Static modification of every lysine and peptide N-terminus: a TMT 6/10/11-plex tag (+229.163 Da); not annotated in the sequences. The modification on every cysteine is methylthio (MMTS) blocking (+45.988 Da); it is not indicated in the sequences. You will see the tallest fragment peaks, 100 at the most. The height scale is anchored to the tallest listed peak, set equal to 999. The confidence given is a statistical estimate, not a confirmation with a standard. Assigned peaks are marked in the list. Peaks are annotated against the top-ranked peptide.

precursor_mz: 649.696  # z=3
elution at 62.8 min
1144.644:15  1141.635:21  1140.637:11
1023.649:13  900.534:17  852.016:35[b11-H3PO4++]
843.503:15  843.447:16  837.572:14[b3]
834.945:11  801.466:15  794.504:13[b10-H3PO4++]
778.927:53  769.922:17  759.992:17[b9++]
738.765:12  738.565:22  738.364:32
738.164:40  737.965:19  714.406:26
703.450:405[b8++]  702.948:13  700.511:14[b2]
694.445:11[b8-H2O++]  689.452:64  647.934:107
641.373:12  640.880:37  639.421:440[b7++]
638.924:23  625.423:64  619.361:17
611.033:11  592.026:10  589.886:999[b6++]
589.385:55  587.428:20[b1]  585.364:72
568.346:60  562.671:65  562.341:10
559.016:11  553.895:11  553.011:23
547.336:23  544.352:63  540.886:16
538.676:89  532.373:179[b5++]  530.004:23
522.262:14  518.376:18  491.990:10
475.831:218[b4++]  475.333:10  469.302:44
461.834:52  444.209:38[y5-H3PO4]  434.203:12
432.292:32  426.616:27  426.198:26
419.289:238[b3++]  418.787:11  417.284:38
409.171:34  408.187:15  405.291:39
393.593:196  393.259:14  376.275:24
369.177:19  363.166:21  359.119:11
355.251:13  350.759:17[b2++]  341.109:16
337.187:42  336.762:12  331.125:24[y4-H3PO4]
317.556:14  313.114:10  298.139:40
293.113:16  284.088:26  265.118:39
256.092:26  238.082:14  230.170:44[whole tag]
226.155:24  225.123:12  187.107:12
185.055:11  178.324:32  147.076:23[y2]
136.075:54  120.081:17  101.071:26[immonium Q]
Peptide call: KLHIIDVQLS(ph)DAG, probability 0.99
PTMs: phosphorylation on S10 | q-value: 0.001 | Residues whose order the peaks leave open: S10-D11, A12-G13

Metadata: The sample material stems from Mus musculus. Recorded for this sample: strain: C57BL/6J; material: quadriceps muscle; extract: TiO2 phosphopeptide enrichment (acetyl-lysine flow-through); sex: male; mixed groups: young, aged, aged + Corylin, pooled reference. Cleavage enzyme: trypsin. Mass spectrometer used: Orbitrap Fusion Lumos.